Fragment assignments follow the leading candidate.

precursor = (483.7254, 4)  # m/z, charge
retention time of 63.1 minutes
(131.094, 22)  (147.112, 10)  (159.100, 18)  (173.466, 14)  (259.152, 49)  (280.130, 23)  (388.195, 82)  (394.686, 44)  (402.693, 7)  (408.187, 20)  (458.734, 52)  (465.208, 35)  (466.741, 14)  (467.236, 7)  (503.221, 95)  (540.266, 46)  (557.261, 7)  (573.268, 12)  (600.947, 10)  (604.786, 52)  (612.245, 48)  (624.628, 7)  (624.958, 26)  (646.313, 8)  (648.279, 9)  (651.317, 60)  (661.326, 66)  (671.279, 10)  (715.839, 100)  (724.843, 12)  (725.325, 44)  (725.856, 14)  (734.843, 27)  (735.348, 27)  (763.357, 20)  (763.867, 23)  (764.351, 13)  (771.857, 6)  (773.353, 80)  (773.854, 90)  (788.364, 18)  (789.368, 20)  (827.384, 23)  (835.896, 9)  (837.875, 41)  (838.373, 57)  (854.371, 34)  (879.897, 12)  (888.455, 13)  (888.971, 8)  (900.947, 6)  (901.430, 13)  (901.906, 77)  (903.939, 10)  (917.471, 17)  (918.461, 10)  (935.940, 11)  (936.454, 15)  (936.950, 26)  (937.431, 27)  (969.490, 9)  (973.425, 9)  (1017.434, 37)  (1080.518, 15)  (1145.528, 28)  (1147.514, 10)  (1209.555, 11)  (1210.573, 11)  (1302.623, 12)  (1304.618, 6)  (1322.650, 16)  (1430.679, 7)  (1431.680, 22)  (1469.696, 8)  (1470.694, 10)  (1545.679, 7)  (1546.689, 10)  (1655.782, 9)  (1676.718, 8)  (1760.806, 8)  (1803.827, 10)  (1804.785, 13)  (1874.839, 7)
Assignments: {"z1+": 131.094, "y1+": 147.112, "z2+": 259.152, "c2+": 280.130, "z3+": 388.195, "z6++": 394.686, "c3+": 408.187, "z7++": 458.734, "c4+": 465.208, "z4+": 503.221, "z8++": 540.266, "c9++": 573.268, "z14+++": 600.947, "z9++": 604.786, "c5+": 612.245, "y5+": 648.279, "c10++": 651.317, "z10++": 661.326, "c11++": 715.839, "c6+": 725.325, "z11++": 734.843, "z11++ isotope": 735.348, "z12++": 763.357, "c12++": 773.353, "c12++ isotope": 773.854, "z6+": 788.364, "z6+H+": 789.368, "z13++": 827.384, "c13++": 837.875, "c13++ isotope": 838.373, "c7+": 854.371, "c14++": 901.906, "z7+H+": 917.471, "c8+": 1017.434, "c9+": 1145.528, "z10+H+": 1322.650, "c11+": 1430.679, "z11+H+": 1469.696, "z11+H+ isotope": 1470.694}
Best candidate: DFQGM(ox)LEYKREDEQK
Match confidence: near certain
Also possible: none found
Precursor mass error: -0.3 ppm | Measured neutral mass: 1930.872 Da | Order taken from the database: none

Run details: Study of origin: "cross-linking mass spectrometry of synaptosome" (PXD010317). Organism(s): Mus musculus. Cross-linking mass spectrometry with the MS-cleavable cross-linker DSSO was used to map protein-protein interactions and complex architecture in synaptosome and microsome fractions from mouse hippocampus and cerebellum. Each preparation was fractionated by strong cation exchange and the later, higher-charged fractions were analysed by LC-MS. Protein cleavage by trypsin. Acquisition details: instrument LTQ Orbitrap Elite, fragmentation ETD.